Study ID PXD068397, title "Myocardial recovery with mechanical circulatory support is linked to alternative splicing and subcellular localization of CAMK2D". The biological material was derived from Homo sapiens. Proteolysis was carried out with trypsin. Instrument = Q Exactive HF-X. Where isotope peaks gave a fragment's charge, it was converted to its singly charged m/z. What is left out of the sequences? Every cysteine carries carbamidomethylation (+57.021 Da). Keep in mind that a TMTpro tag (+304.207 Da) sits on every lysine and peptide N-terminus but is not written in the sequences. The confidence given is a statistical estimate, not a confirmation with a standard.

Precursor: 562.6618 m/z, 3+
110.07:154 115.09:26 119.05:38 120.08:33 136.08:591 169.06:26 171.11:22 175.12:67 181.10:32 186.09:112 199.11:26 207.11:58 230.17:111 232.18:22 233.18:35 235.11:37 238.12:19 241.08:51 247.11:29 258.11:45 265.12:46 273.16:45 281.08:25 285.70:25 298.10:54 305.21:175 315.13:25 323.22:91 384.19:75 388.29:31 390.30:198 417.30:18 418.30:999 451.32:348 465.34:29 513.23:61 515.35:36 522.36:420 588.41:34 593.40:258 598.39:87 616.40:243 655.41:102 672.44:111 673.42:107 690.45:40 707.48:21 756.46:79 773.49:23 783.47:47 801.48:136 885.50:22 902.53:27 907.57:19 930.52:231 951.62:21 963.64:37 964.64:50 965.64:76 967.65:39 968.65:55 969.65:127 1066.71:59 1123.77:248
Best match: IPTGQEYAAK (confidence 0.99)
Monoisotopic mass: 1684.9645 Da | Precursor error: -0.6 ppm | Explained intensity: 71% | Backbone bonds with an ion: 9 of 9 | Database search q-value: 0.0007 | Species: Homo sapiens | Precursor neutral mass: 1684.964 Da
Ion assignments:
- b1, 418.30
- Y immonium, 136.08
- y2, 522.36
- y1, 451.32
- y3, 593.40
- b3, 616.40
- b6, 930.52
- a1, 390.30
- intact tag, 305.21
- b5, 801.48
- int(GQ), 186.09
- b4, 673.42
- b4-18, 655.41
- b3-18, 598.39
- y4, 756.46
- int(PTGQ), 384.19
- int(PTGQE), 513.23
- int(YA-28), 207.11
- b5-18, 783.47
- int(QE), 258.11
- int(YA), 235.11
- b2, 515.35
- a3, 588.41
- int(PT-18), 181.10
- a6, 902.53
- int(PT), 199.11
- int(GQE), 315.13
- a5, 773.49
- int(PT-28), 171.11
- y5, 885.50